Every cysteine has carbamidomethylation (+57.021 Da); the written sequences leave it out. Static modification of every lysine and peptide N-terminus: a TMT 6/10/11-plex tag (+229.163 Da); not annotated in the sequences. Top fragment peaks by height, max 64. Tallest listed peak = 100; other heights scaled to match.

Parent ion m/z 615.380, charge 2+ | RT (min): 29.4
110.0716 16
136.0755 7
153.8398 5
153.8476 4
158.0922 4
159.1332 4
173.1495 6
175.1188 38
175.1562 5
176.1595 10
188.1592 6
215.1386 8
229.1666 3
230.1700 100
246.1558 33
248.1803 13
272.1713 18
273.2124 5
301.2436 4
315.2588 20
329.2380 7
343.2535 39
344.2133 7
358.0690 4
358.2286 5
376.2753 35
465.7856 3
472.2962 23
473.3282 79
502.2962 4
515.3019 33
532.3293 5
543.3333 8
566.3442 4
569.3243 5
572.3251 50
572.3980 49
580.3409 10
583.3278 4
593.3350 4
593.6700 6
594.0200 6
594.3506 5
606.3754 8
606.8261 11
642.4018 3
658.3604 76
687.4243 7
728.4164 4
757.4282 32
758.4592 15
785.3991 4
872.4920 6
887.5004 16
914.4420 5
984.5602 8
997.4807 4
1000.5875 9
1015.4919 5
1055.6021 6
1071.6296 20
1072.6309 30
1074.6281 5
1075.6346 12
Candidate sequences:
1. LEADVPK, probability 0.99
Modifications: only the fixed ones
Elemental formula: C50[13C]8H98N10[15N]2O16
Cleavages seen: 6 of 6
Identified fragments:
230.1700 tag ion
473.3282 y2
658.3604 b4
572.3980 y3
343.2535 b1
376.2753 y1
757.4282 b5
472.2962 b2
315.2588 a1
887.5004 y6
758.4592 y5
543.3333 b3
606.3754 precursor-H2O²⁺
687.4243 y4
344.2133 y4²⁺

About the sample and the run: Source organism: Oceanidesulfovibrio marinus. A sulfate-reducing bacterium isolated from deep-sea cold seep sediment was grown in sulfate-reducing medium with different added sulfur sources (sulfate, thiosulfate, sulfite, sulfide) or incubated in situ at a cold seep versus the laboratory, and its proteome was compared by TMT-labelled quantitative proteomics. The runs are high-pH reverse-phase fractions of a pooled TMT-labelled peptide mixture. Conditions of this sample: run type: fraction series; strain: CS1; material: cells. Protease used: trypsin. Spectra were acquired by HCD fragmentation; the instrument was Q Exactive Plus.